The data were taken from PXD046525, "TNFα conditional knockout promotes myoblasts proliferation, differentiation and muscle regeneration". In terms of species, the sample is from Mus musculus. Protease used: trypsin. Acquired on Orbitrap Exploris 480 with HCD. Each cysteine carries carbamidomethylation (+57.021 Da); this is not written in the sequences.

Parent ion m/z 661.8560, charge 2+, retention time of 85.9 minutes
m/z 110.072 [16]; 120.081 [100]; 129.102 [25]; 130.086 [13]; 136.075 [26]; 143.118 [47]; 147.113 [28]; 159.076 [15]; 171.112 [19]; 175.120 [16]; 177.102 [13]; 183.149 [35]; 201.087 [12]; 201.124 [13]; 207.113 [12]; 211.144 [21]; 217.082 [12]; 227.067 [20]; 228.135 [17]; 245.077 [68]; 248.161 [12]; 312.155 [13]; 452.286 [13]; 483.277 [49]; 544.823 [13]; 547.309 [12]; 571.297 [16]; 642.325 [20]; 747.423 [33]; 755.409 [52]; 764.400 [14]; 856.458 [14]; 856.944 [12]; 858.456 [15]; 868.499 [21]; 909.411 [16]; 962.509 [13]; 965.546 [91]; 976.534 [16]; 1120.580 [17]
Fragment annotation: 147.113 (y1), 642.325 (y5), 755.409 (y6), 868.499 (y7), 965.546 (y8), 483.277 (y8^2+), 245.077 (b2), 129.102 (y1-H2O), 130.086 (y1-NH3), 227.067 (b2-H2O), 217.082 (a2), 183.149 (int LP-CO), 211.144 (int LP), 228.135 (int IN), 120.081 (imm F)
Possible identities:
- EDLPIINSFFK (prob. 0.99)
Elemental formula: C63H95N13O18
Calculated mass: 1321.6918 Da
Precursor mass error: +4.3 ppm
Intensity explained: 58%
Source protein: Transport and Golgi organization protein 1 homolog (Mia3, Q8BI84)
Measured neutral mass: 1321.697 Da